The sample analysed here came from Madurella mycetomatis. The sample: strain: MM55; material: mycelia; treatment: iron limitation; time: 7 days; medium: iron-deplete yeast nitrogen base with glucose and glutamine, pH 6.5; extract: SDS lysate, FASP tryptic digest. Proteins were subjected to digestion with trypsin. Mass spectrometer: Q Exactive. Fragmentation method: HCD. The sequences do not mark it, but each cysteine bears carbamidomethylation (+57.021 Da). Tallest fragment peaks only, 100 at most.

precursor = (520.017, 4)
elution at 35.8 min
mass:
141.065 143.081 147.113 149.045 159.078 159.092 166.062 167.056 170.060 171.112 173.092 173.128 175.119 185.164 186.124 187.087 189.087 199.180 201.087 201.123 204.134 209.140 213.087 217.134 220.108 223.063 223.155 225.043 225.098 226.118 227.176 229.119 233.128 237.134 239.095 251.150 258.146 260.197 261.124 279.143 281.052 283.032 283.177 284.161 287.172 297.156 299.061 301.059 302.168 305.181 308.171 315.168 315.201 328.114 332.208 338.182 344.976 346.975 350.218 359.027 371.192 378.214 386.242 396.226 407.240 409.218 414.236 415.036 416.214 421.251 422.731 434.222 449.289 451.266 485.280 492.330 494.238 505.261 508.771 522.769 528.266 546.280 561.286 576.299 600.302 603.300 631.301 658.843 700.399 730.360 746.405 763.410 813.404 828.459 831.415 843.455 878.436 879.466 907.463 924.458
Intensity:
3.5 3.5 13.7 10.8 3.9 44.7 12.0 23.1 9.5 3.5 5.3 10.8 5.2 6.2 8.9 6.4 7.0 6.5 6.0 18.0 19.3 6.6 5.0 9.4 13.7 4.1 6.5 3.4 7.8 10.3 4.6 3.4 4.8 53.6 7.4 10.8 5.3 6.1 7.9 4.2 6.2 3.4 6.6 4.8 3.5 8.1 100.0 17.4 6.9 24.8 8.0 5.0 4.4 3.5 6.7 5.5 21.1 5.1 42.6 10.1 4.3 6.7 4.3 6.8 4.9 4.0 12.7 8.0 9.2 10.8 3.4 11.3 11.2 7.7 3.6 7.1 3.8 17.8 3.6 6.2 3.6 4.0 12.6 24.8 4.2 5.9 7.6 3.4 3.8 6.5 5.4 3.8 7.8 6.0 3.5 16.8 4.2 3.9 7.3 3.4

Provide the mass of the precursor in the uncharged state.
2076.039 Da, i.e. (m/z − 1.00728) × 4.

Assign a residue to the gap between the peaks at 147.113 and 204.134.
Spacing 57.021 -> glycine (G), residue mass 57.021.

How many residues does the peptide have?
Number of residues: 20.

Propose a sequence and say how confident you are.
ADKVADVAHHVTAWAAETGK
Assignment confidence: 0.99

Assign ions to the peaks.
147.113 [y1] | 159.078 [a2] | 159.092 [immonium W] | 186.124 [y2-H2O] | 204.134 [y2] | 287.172 [a3] | 297.156 [b3-H2O] | 305.181 [y3] | 308.171 [int VAH] | 315.168 [b3] | 338.182 [int HVT] | 386.242 [a4] | 396.226 [b4-H2O] | 409.218 [int HVTA] | 414.236 [b4] | 416.214 [y4-H2O] | 434.222 [y4] | 485.280 [b5] | 505.261 [y5] | 522.769 [b10++] | 576.299 [y6] | 600.302 [b6] | 813.404 [b16-H2O++] | 878.436 [b17-NH3++] | 879.466 [a9] | 907.463 [b9]

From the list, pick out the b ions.
b3, b4, b5, b6, b9 and b10.

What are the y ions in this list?
y1, y2, y3, y4, y5 and y6.

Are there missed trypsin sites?
Yes; the enzyme missed 1, after K3.